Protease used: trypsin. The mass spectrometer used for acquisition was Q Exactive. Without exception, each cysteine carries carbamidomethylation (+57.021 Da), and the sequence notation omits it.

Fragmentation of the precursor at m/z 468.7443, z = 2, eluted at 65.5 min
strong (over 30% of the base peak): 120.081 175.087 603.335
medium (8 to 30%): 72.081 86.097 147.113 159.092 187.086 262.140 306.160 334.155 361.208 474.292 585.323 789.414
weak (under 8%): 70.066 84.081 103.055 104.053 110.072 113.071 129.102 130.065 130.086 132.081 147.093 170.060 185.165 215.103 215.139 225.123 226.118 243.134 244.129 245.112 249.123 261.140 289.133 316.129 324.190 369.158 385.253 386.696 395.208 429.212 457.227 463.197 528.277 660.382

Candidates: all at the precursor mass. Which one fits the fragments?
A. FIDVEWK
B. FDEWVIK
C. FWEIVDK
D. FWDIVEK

Option C: FWEIVDK.

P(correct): 98%
Ions assigned: y1 at 147.11; y2 at 262.14; y3 at 361.21; y4 at 474.29; y5 at 603.34; y6 at 789.41; y6++ at 395.21; b2 at 334.16; b3 at 463.20; y1-H2O at 129.10; y1-NH3 at 130.09; y2-H2O at 244.13; y2-NH3 at 245.11; y5-H2O at 585.32; y6-NH3++ at 386.70; a2 at 306.16; int VD at 215.10; int EI-CO at 215.14; int EI-H2O at 225.12; int EI at 243.13; int WE at 316.13; int WEI at 429.21; int EIVD at 457.23; int WEIV at 528.28; immonium V at 72.08; immonium K-NH3 at 84.08; immonium L/I at 86.10; immonium F at 120.08; immonium W at 159.09